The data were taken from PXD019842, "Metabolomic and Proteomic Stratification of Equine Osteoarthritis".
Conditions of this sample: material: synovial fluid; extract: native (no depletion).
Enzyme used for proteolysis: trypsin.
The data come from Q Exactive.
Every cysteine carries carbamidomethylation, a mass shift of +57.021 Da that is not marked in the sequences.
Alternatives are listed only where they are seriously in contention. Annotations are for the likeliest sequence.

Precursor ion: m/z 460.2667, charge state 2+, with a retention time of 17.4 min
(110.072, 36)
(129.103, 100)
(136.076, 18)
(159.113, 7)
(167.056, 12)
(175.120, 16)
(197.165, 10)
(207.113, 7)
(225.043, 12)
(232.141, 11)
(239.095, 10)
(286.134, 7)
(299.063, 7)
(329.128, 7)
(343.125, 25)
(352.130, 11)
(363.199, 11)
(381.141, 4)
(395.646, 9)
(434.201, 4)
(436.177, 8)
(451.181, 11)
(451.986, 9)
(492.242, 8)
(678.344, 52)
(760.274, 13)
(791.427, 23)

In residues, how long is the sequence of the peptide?
8 residues.

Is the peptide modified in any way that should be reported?
None.

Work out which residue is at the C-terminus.
The residue is arginine (R).

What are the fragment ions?
y1+ = 175.120; y3+ = 363.199; y4+ = 492.242; y6+ = 678.344; y7+ = 791.427

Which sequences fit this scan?
1) KLSVETSR (secure)